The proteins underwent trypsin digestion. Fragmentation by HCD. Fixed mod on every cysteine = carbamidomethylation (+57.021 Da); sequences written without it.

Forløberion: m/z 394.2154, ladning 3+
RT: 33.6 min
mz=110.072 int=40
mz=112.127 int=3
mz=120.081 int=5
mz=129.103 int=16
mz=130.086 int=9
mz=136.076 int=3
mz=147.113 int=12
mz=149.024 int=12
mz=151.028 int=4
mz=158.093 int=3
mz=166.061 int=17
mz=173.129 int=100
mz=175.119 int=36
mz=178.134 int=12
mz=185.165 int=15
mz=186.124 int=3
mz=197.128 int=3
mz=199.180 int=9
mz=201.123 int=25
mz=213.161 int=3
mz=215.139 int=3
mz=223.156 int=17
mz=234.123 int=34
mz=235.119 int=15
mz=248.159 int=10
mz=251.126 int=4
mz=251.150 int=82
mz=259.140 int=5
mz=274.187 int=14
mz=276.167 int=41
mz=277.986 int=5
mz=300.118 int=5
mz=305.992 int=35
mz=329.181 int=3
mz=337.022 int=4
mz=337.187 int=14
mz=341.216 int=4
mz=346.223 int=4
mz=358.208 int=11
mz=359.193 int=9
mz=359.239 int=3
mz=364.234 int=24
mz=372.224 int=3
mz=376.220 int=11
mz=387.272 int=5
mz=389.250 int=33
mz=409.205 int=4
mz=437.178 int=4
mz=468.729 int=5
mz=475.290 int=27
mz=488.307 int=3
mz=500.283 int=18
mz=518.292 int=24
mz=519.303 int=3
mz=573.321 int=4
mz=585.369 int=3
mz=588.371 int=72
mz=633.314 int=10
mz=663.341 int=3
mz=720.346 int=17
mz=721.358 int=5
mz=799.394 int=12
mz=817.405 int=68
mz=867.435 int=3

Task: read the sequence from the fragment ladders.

In neutral form, the 3+ precursor at m/z 394.2154 has a mass of 1179.624 Da.

y series from the C-terminal end, starting value H2O + H+ (19.018):
y1 175.119: +156.101 = R
y2 276.167: +101.048 = T
y3 389.250: +113.083 = L/I
y4 518.292: +129.042 = E
y5 633.314: +115.022 = D
y6 720.346: +87.032 = S
y7 817.405: +97.059 = P
The last y ion falls 363.23 short of MH+, which corresponds to a gap that this step does not resolve

For the b series, read from the N-terminus and start from a proton (1.007):
b ion 364.234: +363.227 = a gap that this step does not resolve
b ion 663.341: +299.107 = a gap that this step does not resolve

Sequence with mass gaps: <gap 363.227>PSDELTR. Leu and Ile weigh the same, so both are written L.

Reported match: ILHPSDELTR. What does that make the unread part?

ILH accounts for the 363.227 gap (calc. 363.227).
Its calculated mass is 1179.625 Da, and the precursor gives 1179.624.

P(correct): 95%
Alternatives: IHLPSDELTR, 5%
Matched peaks (best match): immonium H 110.072, y(1)-NH3+ 158.093, y(1)+ 175.119, y(3)-H2O++ 186.124, a(2)+ 199.180, y(2)-NH3+ 259.140, y(2)+ 276.167, internal-PSD 300.118, b(3)-H2O+ 346.223, b(3)+ 364.234, y(3)-NH3+ 372.224, y(3)+ 389.250, y(7)++ 409.205, internal-HPSD 437.178, y(8)-H2O++ 468.729, y(4)-H2O+ 500.283, y(4)+ 518.292, y(5)+ 633.314, b(6)+ 663.341, y(6)+ 720.346, y(7)-H2O+ 799.394, y(7)+ 817.405